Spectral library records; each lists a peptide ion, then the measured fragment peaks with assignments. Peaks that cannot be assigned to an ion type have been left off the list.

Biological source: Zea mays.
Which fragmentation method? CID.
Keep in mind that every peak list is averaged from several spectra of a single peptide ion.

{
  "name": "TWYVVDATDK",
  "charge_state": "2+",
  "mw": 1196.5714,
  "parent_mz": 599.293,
  "ms2": [
  {"mz": 260.133, "intensity": 27, "assignment": "a2+"},
  {"mz": 263.137, "intensity": 3, "assignment": "internal YV"},
  {"mz": 314.164, "intensity": 2, "assignment": "internal VVD"},
  {"mz": 363.180, "intensity": 8, "assignment": "y3+"},
  {"mz": 434.219, "intensity": 10, "assignment": "y4+"},
  {"mz": 451.190, "intensity": 8, "assignment": "b3+"},
  {"mz": 477.224, "intensity": 4, "assignment": "internal YVVD"},
  {"mz": 531.234, "intensity": 3, "assignment": "y5-H2O+"},
  {"mz": 540.244, "intensity": 5, "assignment": "y9-NH3++"},
  {"mz": 549.243, "intensity": 19, "assignment": "y5+"},
  {"mz": 630.299, "intensity": 3, "assignment": "y6-H2O+"},
  {"mz": 648.309, "intensity": 40, "assignment": "y6+"},
  {"mz": 729.369, "intensity": 2, "assignment": "y7-H2O+"},
  {"mz": 747.377, "intensity": 56, "assignment": "y7+"},
  {"mz": 892.427, "intensity": 5, "assignment": "y8-H2O+"},
  {"mz": 910.438, "intensity": 100, "assignment": "y8+"},
  {"mz": 1096.517, "intensity": 4, "assignment": "y9+"}
]
}
Certainty: confident, 99%

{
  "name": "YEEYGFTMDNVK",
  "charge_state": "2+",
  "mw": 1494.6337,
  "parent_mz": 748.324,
  "ms2": [
  {"mz": 259.088, "intensity": 7, "assignment": "internal EE"},
  {"mz": 265.113, "intensity": 43, "assignment": "a2+"},
  {"mz": 293.108, "intensity": 49, "assignment": "b2+"},
  {"mz": 360.218, "intensity": 10, "assignment": "y3+"},
  {"mz": 404.138, "intensity": 7, "assignment": "b3-H2O+"},
  {"mz": 422.149, "intensity": 60, "assignment": "b3+"},
  {"mz": 475.243, "intensity": 14, "assignment": "y4+"},
  {"mz": 479.175, "intensity": 7, "assignment": "internal EEYG"},
  {"mz": 557.216, "intensity": 12, "assignment": "a4+"},
  {"mz": 585.210, "intensity": 10, "assignment": "b4+"},
  {"mz": 606.282, "intensity": 25, "assignment": "y5+"},
  {"mz": 642.231, "intensity": 8, "assignment": "b5+"},
  {"mz": 690.305, "intensity": 6, "assignment": "y6-NH3+"},
  {"mz": 707.330, "intensity": 63, "assignment": "y6+"},
  {"mz": 739.806, "intensity": 7, "assignment": "parent-NH3++"},
  {"mz": 854.397, "intensity": 35, "assignment": "y7+"},
  {"mz": 911.417, "intensity": 100, "assignment": "y8+"},
  {"mz": 1074.479, "intensity": 57, "assignment": "y9+"},
  {"mz": 1185.509, "intensity": 8, "assignment": "y10-H2O+"},
  {"mz": 1203.520, "intensity": 41, "assignment": "y10+"},
  {"mz": 1332.561, "intensity": 7, "assignment": "y11+"}
]
}
Certainty: confident, 99%

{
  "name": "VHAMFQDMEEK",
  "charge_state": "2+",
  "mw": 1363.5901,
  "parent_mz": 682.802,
  "ms2": [
  {"mz": 237.132, "intensity": 28, "assignment": "b2+"},
  {"mz": 308.166, "intensity": 35, "assignment": "b3+"},
  {"mz": 536.230, "intensity": 26, "assignment": "y4+"},
  {"mz": 633.258, "intensity": 100, "assignment": "y10++"},
  {"mz": 651.253, "intensity": 19, "assignment": "y5+"},
  {"mz": 714.331, "intensity": 15, "assignment": "b6+"},
  {"mz": 779.312, "intensity": 21, "assignment": "y6+"},
  {"mz": 829.352, "intensity": 20, "assignment": "b7+"},
  {"mz": 926.378, "intensity": 41, "assignment": "y7+"},
  {"mz": 960.396, "intensity": 10, "assignment": "b8+"},
  {"mz": 1057.419, "intensity": 37, "assignment": "y8+"},
  {"mz": 1089.437, "intensity": 20, "assignment": "b9+"},
  {"mz": 1128.453, "intensity": 93, "assignment": "y9+"}
]
}
Certainty: confident, 99%